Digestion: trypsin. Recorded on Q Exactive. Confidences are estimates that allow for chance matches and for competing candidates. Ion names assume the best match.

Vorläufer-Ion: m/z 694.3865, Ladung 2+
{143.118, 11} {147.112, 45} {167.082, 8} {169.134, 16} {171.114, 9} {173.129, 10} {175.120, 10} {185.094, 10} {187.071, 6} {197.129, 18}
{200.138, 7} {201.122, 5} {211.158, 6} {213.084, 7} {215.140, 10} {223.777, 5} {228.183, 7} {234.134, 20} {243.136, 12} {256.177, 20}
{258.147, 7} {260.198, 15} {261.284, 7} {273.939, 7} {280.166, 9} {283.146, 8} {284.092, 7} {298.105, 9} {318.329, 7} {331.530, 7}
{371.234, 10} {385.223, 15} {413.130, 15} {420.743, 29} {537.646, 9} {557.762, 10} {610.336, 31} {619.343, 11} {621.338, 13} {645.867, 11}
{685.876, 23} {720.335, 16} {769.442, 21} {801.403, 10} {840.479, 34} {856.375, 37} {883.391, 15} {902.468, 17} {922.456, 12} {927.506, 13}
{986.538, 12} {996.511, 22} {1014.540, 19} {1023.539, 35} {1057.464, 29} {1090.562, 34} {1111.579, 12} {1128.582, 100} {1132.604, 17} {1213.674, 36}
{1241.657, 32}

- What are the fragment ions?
  internal VA-CO 143.118
y1 147.112
internal VP-CO 169.134
internal VA 171.114
internal VP 197.129
a2 228.183
b2 256.177
internal VAS 258.147
y2 260.198
b7++ 385.223
b8++ 420.743
y6 619.343
b12++ 621.338
prec-NH3++ 685.876
b7 769.442
b8 840.479
b9 927.506
b10 1014.540
b11 1128.582
y11 1132.604
a12 1213.674
b12 1241.657

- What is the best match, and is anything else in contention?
  * RVPGPYVASSNIK (99%)

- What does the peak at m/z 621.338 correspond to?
  m/z 621.338 is b12++: the first 12 residues (RVPGPYVASSNI), charge 2+.

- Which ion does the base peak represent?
  The signal at m/z 1128.582 corresponds to b11, namely the first 11 residues (RVPGPYVASSN), charge 1+.